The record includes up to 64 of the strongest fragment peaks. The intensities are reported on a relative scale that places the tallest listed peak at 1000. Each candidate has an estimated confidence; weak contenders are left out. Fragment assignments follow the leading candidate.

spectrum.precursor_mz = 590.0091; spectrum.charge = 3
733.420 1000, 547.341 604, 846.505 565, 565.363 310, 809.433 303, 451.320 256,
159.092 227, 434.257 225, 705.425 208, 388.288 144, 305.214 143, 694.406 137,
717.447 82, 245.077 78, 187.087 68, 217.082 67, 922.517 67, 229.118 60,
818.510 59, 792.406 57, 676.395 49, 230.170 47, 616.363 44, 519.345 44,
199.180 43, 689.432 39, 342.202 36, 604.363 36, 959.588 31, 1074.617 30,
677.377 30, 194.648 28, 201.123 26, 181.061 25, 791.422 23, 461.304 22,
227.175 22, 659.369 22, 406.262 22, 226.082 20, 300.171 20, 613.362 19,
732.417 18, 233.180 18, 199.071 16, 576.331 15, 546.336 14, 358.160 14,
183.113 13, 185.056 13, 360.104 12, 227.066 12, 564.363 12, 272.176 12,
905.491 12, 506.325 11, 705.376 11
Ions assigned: imm W = 159.092, internal-LI-CO = 199.180, internal-ID-CO = 201.123, internal-DE-CO = 217.082, internal-DE-H2O = 227.066, internal-LI = 227.175, internal-ID = 229.118, internal-DE = 245.077, internal-LW-CO = 272.176, internal-LW = 300.171, intact tag = 305.214, internal-LID = 342.202, internal-IDE = 358.160, a1 = 406.262, b1 = 434.257, y1 = 451.320, a2 = 519.345, b2 = 547.341, y2 = 565.363, y8-NH3++ = 659.369, y3-H2O = 676.395, y3-NH3 = 677.377, y3 = 694.406, a3 = 705.425, b3 = 733.420, y4-H2O = 791.422, y4-NH3 = 792.406, y4 = 809.433, a4 = 818.510, b4 = 846.505, y5-NH3 = 905.491, y5 = 922.517, b5 = 959.588, b6 = 1074.617
Putative IDs:
1) (+304.21)-ELWLIDENK(+304.21) | 0.99
Mods: a TMTpro tag on the N-terminus and a TMTpro tag on K9
Molecular formula: C69[13C]14H132N14[15N]4O23
Precursor mass error: -0.5 ppm
Share of listed intensity explained: 87%
Protein: Electron transfer flavoprotein-ubiquinone oxidoreductase (ETFDH, A0A9F2R5J8)
Residues: 279-287
Taxon: Python bivittatus
Observed mass: 1767.005 Da

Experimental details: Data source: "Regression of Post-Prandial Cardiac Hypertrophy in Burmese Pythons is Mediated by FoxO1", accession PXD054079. The sample comes from Python bivittatus. Sample details: material: heart ventricle tissue; mixed: pooled feeding timepoints (TMT multiplex). Enzymatic digestion was performed using trypsin. Mass spectrometer: Q Exactive HF-X. Fragments with a clear isotope pattern were recalculated as singly charged ions.